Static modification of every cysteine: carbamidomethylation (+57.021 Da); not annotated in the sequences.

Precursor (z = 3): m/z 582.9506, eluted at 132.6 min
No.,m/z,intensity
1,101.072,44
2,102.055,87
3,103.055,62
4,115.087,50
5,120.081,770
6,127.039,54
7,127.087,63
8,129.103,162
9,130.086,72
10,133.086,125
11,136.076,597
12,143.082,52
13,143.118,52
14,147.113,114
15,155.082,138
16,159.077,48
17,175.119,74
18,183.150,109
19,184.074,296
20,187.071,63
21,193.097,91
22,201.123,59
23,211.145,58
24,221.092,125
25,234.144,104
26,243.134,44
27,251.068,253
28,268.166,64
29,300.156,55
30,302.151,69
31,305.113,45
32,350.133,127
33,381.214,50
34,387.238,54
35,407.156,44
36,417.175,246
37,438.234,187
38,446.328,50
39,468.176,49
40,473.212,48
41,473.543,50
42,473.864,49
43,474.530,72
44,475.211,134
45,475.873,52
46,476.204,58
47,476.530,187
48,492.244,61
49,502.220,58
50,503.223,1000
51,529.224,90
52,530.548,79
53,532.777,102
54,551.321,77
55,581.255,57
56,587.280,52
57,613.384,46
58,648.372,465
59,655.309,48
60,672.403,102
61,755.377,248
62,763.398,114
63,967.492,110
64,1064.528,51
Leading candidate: YGELGYPGFDPLGFSK (99%)
PTMs: none; Chemical formula: C84H115N17O24; Calculated monoisotopic mass: 1745.8301 Da; Precursor mass error: -0.1 ppm; Share of listed intensity explained: 56%; Backbone bonds with an ion: 11 of 15; Taxon: Chlorella vulgaris; Neutral mass: 1745.830 Da
Explained peaks: imm F 120.08, imm Y 136.08, y6+ 648.37, y14-NH3++ 755.38, PGFD internal 417.18, y4+ 438.23, y1-H2O+ 129.10, PG internal 155.08, b3+ 350.13, b2+ 221.09, y1+ 147.11, y7+ 763.40, y9+ 967.49, PL-CO internal 183.15, y2+ 234.14, y10++ 532.78, a2+ 193.10, imm E 102.06, y5+ 551.32, y1-NH3+ 130.09, PGF internal 302.15, PLG internal 268.17, GE internal 187.07, PG-CO internal 127.09, PL internal 211.15, GEL internal 300.16, y10+ 1064.53, y3+ 381.21, GE-CO internal 159.08, EL internal 243.13

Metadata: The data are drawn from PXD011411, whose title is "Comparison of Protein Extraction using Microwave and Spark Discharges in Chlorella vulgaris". Sample: Chlorella vulgaris. The study compares protein extraction from the green alga Chlorella vulgaris by classical microwave treatment and by a self-developed spark discharge (plasma), and looks at protein modifications to judge which method is gentler. Proteins were recovered from the supernatant and the pellet, processed either directly after treatment or after 2 h incubation on ice. Conditions of this sample: material: whole cells; treatment: spark discharge; extract: pellet; time: directly processed. The enzyme used for digestion was trypsin. Recorded with HCD fragmentation (instrument: Q Exactive).